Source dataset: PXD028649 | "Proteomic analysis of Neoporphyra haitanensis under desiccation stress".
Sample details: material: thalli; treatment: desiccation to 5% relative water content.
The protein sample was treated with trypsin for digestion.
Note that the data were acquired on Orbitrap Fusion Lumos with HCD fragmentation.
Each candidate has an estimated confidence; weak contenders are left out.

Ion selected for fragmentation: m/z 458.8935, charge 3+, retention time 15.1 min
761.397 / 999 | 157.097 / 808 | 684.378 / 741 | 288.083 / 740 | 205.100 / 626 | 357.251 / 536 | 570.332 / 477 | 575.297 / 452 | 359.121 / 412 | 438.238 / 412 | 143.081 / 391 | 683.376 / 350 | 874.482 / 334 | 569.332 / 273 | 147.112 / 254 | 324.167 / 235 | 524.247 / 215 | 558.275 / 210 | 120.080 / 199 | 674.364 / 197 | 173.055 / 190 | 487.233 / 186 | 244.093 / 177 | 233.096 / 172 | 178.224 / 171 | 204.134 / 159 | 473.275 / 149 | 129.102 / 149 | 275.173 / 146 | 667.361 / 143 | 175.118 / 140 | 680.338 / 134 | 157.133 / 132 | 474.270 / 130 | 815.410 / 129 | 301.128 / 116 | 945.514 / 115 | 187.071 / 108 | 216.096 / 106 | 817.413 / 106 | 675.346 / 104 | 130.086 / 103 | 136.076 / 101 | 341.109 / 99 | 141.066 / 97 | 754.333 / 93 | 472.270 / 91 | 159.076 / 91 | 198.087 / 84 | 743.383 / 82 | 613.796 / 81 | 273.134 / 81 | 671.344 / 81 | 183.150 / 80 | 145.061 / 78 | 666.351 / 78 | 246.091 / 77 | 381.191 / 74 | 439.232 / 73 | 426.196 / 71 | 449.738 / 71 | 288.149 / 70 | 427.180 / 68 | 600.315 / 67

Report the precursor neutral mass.
Taking the proton mass 1.00728 off the m/z and then multiplying by 3 gives 1373.659 Da.

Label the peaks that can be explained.
129.102 is y1-H2O, 130.086 is y1-NH3, 136.076 is imm. Y, 143.081 is b2, 147.112 is y1, 204.134 is y2, 244.093 is internal ADG, 275.173 is y3, 288.083 is internal DGD, 288.149 is y5^2+, 324.167 is internal SVH, 359.121 is internal ADGD, 438.238 is y4, 487.233 is internal SVHY, 558.275 is y5-NH3, 575.297 is y5, 674.364 is y6, 743.383 is y7-H2O, 761.397 is y7, 874.482 is y8, 945.514 is y9

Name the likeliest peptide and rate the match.
AADGDAISVHYAGK
Estimated probability: 99%

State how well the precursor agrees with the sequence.
Calc. m/z 458.8931, error +0.8 ppm.

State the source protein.
Uncharacterized protein (I4F81_009048, A0ACC3C9Q3, Pyropia yezoensis), residues 107 to 120.

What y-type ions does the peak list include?
y1, y2, y3, y4, y5, y6, y7, y8 and y9.

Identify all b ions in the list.
b2.